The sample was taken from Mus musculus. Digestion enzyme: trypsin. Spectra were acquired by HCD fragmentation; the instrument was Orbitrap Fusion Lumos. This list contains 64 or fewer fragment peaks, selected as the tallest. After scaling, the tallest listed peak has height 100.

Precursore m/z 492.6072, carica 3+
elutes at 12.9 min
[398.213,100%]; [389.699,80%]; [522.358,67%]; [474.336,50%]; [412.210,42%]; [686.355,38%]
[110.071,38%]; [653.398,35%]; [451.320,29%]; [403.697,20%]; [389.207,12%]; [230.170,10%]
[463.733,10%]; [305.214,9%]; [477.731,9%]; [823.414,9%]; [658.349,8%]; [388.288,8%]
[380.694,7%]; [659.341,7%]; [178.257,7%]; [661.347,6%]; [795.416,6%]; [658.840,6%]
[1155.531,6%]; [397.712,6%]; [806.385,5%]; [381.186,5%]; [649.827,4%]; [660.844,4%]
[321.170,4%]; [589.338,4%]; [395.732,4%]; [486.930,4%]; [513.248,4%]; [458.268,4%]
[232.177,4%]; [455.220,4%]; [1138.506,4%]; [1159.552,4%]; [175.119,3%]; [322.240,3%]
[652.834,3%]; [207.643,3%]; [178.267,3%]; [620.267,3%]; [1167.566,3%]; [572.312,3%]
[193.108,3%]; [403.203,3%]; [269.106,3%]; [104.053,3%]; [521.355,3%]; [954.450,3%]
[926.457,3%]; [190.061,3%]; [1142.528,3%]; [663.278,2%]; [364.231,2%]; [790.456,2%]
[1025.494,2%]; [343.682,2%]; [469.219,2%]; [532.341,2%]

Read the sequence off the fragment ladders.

A neutral mass of 1474.800 Da follows from the precursor at m/z 492.6072 with charge 3+.

Reading from the C-terminal end, the y series starts at water plus a proton (19.018):
y1 451.320: +432.302 = K(+304.21)
y2 522.358: +71.038 = A
y3 653.398: +131.040 = M
y4 790.456: +137.058 = H
Subtracting the last y ion from MH+: 685.35 = an unresolved gap

b series (read from the N-terminus; start 1.007, a proton):
b1 458.268: +457.261 = H(+15.99) with the terminal +304.21
b2 572.312: +114.044 = N
b3 686.355: +114.043 = N
b4 823.414: +137.059 = H
b5 954.450: +131.036 = M
b6 1025.494: +71.044 = A
Interval from the last b ion to the full peptide (MH+ less H2O): 432.30 = K(+304.21)

The matched sequence, [+304.2071]-H[+15.9949]NNHMAK[+304.2071], has a theoretical mass of 1474.796 Da.

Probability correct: 0.90
Assigned peaks: y1 (451.320); y2 (522.358); y3 (653.398); y4 (790.456); y4(2+) (395.732); b1 (458.268); b2 (572.312); b3 (686.355); b3(2+) (343.682); b4 (823.414); b4(2+) (412.210); b5 (954.450); b5(2+) (477.731); b6 (1025.494); b6(2+) (513.248); b4-17 (806.385); b4-18(2+) (403.203); b4-17(2+) (403.697); b5-17(2+) (469.219); a4 (795.416); a5 (926.457); parent-17(3+) (486.930); int. HM (269.106); imm M (104.053); imm H (110.071); tag ion (305.214)